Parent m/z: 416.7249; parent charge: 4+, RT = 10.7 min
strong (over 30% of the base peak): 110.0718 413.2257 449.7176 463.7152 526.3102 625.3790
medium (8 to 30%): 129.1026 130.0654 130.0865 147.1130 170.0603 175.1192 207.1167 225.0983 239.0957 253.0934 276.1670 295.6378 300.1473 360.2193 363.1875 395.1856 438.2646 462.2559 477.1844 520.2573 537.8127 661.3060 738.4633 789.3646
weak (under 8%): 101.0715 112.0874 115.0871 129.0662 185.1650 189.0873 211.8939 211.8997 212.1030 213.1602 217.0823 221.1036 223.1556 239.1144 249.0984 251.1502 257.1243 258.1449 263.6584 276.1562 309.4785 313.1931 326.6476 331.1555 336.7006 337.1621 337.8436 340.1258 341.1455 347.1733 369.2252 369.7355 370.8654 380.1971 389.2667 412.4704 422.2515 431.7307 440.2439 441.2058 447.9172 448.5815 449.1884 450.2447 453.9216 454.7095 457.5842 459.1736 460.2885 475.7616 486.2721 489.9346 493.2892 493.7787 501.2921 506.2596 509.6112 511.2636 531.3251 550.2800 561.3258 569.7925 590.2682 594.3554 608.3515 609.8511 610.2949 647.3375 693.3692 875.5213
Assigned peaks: {"y1 +R": 175.12, "y2 +T": 276.17, "y3 +H": 413.23, "y3^2+": 207.12, "y4 +I": 526.31, "y4^2+": 263.66, "y5 +V": 625.38, "y5^2+": 313.19, "y6 +I": 738.46, "y6^2+": 369.74, "y7 +H": 875.52, "y7^2+": 438.26, "y9^2+ +AQ": 537.81, "y10^2+ +L": 594.36, "y13^3+ +DSH": 509.61, "b2 +HD": 253.09, "b3 +S": 340.13, "b4 +H": 477.18, "b4^2+": 239.10, "b5 +L": 590.27, "b5^2+": 295.64, "b6 +A": 661.31, "b6^2+": 331.16, "b6^3+": 221.10, "b7 +Q": 789.36, "b7^2+": 395.19, "b8^2+ +H": 463.72, "b8^3+": 309.48, "b9^2+ +I": 520.26, "b9^3+": 347.17, "b10^2+ +V": 569.79, "b10^3+": 380.20, "y5-NH3": 608.35, "y8-H2O^2+": 493.29, "y8-NH3^2+": 493.78, "b4-H2O": 459.17, "b8-H2O^2+": 454.71, "a2": 225.10, "a4": 449.19, "parent-NH3^4+": 412.47, "int IV-CO": 185.17, "int IV": 213.16, "int HL-CO": 223.16, "int HT": 239.11, "int HL": 251.15, "int AQH": 337.16, "int HLAQ": 450.24, "immonium Q": 101.07, "immonium H": 110.07, "immonium R-NH3": 112.09}
Putative peptide: HDSHLAQHIVIHTR
Probability: 0.99
Modifications: none | Mass error: +0.1 ppm | Explained intensity: 69% | Backbone bonds with an ion: 13 of 13 | Precursor neutral mass: 1662.870 Da

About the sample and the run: The sample material stems from Homo sapiens. Experimental condition: strain: U2OS; material: cells; method: Q Exactive HF; fraction: F5. Proteins were proteolysed with trypsin. Fragmentation used: HCD.